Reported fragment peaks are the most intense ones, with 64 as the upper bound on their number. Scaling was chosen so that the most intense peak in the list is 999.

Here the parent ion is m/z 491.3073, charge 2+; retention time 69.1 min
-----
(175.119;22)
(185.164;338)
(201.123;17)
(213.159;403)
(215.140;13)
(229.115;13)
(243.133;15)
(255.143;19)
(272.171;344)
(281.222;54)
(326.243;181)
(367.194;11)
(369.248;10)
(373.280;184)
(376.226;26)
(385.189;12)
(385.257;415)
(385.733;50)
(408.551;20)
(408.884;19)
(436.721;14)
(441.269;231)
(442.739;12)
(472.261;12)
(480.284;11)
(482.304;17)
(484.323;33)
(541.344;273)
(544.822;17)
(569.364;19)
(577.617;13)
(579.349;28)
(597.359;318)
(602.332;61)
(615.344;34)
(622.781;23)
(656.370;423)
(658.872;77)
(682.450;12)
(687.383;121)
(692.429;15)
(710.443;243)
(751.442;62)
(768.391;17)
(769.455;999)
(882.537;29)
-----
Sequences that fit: {"VLLDGVLPR": "99%"}
Chemical formula: C45H80N12O12
Precursor error: -1.9 ppm
Intensity explained: 85%
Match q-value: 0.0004
Peaks accounted for:
-----
(175.119;22) <y1>
(185.164;338) <a2>
(201.123;17) <internal-LD-CO>
(213.159;403) <b2>
(215.140;13) <?>
(229.115;13) <internal-LD>
(243.133;15) <?>
(255.143;19) <y2-NH3>
(272.171;344) <y2>
(281.222;54) <?>
(326.243;181) <b3>
(367.194;11) <?>
(369.248;10) <?>
(373.280;184) <?>
(376.226;26) <y7-H2O²⁺>
(385.189;12) <?>
(385.257;415) <y3>
(385.733;50) <?>
(408.551;20) <?>
(408.884;19) <?>
(436.721;14) <?>
(441.269;231) <b4>
(442.739;12) <?>
(472.261;12) <?>
(480.284;11) <b5-H2O>
(482.304;17) <precursor-H2O²⁺>
(484.323;33) <y4>
(541.344;273) <y5>
(544.822;17) <?>
(569.364;19) <a6>
(577.617;13) <?>
(579.349;28) <b6-H2O>
(597.359;318) <b6>
(602.332;61) <?>
(615.344;34) <?>
(622.781;23) <?>
(656.370;423) <y6>
(658.872;77) <?>
(682.450;12) <a7>
(687.383;121) <?>
(692.429;15) <b7-H2O>
(710.443;243) <b7>
(751.442;62) <y7-H2O>
(768.391;17) <?>
(769.455;999) <y7>
(882.537;29) <y8>
-----

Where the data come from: enzyme=trypsin. Acquired on LTQ Orbitrap Velos with CID.